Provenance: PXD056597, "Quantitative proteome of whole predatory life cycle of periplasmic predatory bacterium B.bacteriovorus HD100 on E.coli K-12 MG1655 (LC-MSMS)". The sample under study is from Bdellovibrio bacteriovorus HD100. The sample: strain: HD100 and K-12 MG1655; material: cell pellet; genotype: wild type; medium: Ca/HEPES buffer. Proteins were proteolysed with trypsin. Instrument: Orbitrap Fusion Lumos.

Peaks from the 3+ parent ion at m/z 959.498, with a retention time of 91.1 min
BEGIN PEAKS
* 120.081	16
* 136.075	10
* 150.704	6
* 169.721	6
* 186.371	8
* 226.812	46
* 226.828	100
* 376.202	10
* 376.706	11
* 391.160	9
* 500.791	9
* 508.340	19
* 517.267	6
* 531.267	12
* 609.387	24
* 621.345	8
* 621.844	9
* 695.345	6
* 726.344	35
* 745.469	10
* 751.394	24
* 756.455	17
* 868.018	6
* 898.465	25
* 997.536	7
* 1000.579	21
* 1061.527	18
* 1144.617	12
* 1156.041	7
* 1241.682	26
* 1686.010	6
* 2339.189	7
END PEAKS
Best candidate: [+304.2071]-ELGM[+15.9949]FYFNELAPGSPFFTGK[+304.2071] 90%
Modifications: a TMTpro tag on the N-terminus, oxidation on M4 and a TMTpro tag on K20
Monoisotopic mass: 2875.4752 Da
Protein: Threonine--tRNA ligase (thrS, Q6MML0)
Species: Bdellovibrio bacteriovorus
Observed mass: 2875.472 Da
Matched peaks: 1241.682 = y_9 | 898.465 = b_5 | 609.387 = y_3 | 751.394 = b_4 | 1000.579 = y_6 | 508.340 = y_2 | 1061.527 = b_6 | 756.455 = y_4 | 120.081 = immonium F | 136.075 = immonium Y | 391.160 = internal-FNE | 500.791 = y_6 2+ | 621.844 = y_9 2+ isotope | 621.345 = y_9 2+